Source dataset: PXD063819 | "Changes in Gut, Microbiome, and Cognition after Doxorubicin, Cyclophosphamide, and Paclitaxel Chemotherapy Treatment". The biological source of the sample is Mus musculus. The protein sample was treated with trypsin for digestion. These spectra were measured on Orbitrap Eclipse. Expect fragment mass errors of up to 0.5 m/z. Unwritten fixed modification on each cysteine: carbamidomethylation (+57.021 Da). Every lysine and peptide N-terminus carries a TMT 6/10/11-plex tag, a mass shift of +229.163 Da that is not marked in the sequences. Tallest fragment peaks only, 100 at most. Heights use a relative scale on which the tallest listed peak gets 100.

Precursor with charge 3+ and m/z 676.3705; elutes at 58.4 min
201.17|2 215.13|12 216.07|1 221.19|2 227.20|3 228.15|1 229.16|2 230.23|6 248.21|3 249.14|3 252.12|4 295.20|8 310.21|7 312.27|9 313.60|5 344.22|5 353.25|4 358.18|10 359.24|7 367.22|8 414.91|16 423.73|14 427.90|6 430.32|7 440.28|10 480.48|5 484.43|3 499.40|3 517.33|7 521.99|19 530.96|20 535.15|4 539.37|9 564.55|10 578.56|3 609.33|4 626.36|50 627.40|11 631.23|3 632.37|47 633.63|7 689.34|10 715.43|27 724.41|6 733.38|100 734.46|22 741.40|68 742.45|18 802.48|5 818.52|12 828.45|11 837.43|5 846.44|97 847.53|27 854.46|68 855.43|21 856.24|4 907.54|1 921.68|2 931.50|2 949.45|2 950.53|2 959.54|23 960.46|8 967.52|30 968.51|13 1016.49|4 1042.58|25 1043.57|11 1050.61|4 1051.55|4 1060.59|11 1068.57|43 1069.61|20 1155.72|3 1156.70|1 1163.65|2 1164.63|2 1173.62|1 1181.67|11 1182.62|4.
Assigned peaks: 295.20 = y_2-NH3, 312.27 = y_2, 359.24 = b_1, 423.73 = b_6++, 427.90 = y_7++, 430.32 = b_2, 440.28 = y_3, 484.43 = y_8++, 517.33 = b_3, 521.99 = b_8-H2O++, 530.96 = b_8++, 539.37 = y_4, 609.33 = y_5-NH3, 626.36 = y_5, 627.40 = y_5 isotope, 632.37 = b_4, 715.43 = b_5-H2O, 724.41 = y_6-NH3, 733.38 = b_5, 734.46 = b_5 isotope, 741.40 = y_6, 742.45 = y_6 isotope, 828.45 = b_6-H2O, 837.43 = y_7-NH3, 846.44 = b_6, 847.53 = b_6 isotope, 854.46 = y_7, 855.43 = y_7 isotope, 959.54 = b_7, 960.46 = b_7 isotope, 967.52 = y_8, 968.51 = y_8 isotope, 1042.58 = b_8-H2O, 1043.57 = b_8-H2O isotope, 1050.61 = y_9-H2O, 1051.55 = y_9-NH3, 1060.59 = b_8, 1068.57 = y_9, 1069.61 = y_9 isotope, 1155.72 = b_9-H2O, 1156.70 = b_9-H2O isotope, 1163.65 = y_10-H2O, 1164.63 = y_10-H2O isotope, 1173.62 = b_9, 1181.67 = y_10, 1182.62 = y_10 isotope
Putative peptide: EASDTLLTLLDSVQHR (confidence 99%)
Modified residues: only the fixed ones
Formula: C84[13C]4H148N23[15N]O30
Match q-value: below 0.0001
Observed mass: 2026.090 Da
Order taken from the database: H15-R16